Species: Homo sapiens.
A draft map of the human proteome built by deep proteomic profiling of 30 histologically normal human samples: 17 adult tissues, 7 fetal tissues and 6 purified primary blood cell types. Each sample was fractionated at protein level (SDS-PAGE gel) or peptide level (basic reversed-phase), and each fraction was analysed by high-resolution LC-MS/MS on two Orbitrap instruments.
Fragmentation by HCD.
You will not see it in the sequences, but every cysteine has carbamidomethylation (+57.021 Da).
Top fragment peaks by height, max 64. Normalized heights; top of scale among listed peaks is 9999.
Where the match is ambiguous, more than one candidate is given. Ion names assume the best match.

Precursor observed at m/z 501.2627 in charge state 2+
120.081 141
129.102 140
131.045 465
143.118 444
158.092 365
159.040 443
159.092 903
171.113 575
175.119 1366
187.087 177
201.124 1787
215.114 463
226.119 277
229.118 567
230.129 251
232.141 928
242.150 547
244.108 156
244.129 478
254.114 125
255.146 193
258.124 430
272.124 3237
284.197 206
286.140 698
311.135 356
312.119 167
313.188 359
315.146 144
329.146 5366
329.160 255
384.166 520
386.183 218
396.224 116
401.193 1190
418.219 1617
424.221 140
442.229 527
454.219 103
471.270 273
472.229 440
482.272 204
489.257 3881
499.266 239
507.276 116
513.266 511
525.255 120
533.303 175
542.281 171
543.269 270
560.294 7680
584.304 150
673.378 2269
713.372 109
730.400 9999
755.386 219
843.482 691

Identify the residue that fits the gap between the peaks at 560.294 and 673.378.
Spacing 113.084 -> leucine or isoleucine (L/I), residue mass 113.084.

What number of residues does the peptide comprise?
Number of residues: 9.

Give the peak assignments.
175.119 (y1); 232.141 (y2); 418.219 (y3); 489.257 (y4); 560.294 (y5); 673.378 (y6); 730.400 (y7); 843.482 (y8); 159.040 (b1); 272.124 (b2); 329.146 (b3); 442.229 (b4); 513.266 (b5); 584.304 (b6); 158.092 (y1-NH3); 215.114 (y2-NH3); 401.193 (y3-NH3); 472.229 (y4-NH3); 543.269 (y5-NH3); 713.372 (y7-NH3); 254.114 (b2-H2O); 311.135 (b3-H2O); 424.221 (b4-H2O); 131.045 (a1); 244.129 (a2); 143.118 (IG-CO internal); 171.113 (IG internal); 230.129 (AW-CO internal); 242.150 (GLA internal); 244.108 (WG internal); 258.124 (AW internal); 284.197 (IGL internal); 313.188 (GLAA internal); 315.146 (AWG internal); 329.160 (AAW internal); 386.183 (AAWG internal); 159.092 (imm. W)

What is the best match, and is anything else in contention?
(carb)-DIGLAAWGR
Confidence in the match: firm

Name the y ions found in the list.
y1, y2, y3, y4, y5, y6, y7 and y8.

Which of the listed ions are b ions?
b1, b2, b3, b4, b5 and b6.

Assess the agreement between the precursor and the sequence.
Since the calculated m/z is 501.2618, the error works out to +1.8 ppm.